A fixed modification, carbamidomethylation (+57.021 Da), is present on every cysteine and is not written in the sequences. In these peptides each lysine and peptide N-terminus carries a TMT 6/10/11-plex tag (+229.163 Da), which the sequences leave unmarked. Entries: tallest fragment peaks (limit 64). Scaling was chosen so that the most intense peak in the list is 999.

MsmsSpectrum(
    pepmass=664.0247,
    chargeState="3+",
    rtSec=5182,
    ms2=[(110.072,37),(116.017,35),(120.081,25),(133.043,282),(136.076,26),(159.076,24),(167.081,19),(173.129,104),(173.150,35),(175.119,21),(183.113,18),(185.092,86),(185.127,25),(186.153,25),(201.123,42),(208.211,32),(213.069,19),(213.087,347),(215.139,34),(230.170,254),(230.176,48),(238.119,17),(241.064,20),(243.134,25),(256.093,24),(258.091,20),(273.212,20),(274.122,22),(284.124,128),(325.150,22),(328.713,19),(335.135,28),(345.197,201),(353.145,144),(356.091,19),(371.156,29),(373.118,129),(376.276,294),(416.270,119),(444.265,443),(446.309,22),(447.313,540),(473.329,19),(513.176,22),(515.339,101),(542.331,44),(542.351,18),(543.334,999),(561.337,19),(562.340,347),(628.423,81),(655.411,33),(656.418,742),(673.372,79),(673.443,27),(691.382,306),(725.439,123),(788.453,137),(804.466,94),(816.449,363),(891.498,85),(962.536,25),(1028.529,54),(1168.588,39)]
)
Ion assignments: Imm-C(cam) = 133.043, int(AS) = 159.076, int(SL-28) = 173.129, int(SL-18) = 183.113, int(PD-28) = 185.092, int(SL) = 201.123, int(PD) = 213.087, int(LE-28) = 215.139, whole tag = 230.170, int(LE) = 243.134, int(CP) = 258.091, int(IC) = 274.122, int(PDA) = 284.124, b1 = 345.197, int(PDAS) = 371.156, int(CPD) = 373.118, y1 = 376.276, a2 = 416.270, b2 = 444.265, y2 = 447.313, a3 = 515.339, b3 = 543.334, y3 = 562.340, a4 = 628.423, b4 = 656.418, y4-18 = 673.372, y4 = 691.382, a5 = 788.453, y5 = 804.466, b5 = 816.449, y6 = 891.498, y7 = 962.536, b7 = 1028.529, b9-18 = 1168.588
Match: DVVICPDASLEDAK
Assignment confidence: 0.99
Formula: C80[13C]8H146N18[15N]2O29S; Calculated mass: 1989.0494 Da; Bonds covered: 12 of 13; Protein's organism: Homo sapiens; Neutral mass: 1989.052 Da

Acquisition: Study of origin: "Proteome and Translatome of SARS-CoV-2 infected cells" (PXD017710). Species: Homo sapiens. Conditions of this sample: run type: fraction series; material: cells; fraction: 2. Cleavage enzyme: trypsin. How were the spectra acquired? On Q Exactive HF, using HCD.